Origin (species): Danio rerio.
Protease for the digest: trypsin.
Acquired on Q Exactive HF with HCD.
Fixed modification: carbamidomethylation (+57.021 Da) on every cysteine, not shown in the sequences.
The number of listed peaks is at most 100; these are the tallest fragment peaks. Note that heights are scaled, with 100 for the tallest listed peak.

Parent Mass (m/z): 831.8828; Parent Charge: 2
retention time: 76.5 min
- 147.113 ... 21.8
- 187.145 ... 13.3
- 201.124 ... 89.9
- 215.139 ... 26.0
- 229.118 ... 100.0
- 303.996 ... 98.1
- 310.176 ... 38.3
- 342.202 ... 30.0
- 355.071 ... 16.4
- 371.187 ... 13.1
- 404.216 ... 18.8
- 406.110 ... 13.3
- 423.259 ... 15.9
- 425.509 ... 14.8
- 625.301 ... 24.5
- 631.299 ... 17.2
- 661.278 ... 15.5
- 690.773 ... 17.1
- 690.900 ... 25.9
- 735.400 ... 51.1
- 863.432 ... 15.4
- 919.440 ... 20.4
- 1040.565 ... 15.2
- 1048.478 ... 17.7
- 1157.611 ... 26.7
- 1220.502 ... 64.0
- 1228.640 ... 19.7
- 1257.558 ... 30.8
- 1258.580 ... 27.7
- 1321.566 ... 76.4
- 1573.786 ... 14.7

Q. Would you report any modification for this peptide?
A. Yes: oxidation on M8.

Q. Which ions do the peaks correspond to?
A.
y1 +K	147.11
y2 +Y	310.18
y3 +I	423.26
y7	919.44
y8 +E	1048.48
y10 +GD	1220.50
y11 +T	1321.57
y11^2	661.28
b2 +DI	229.12
b3 +I	342.20
y11-CH4SO	1257.56
a2	201.12
internal-IT-CO	187.15
internal-IT	215.14

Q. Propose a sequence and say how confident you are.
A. DIITGDEM[+15.9949]FSDIYK, 0.99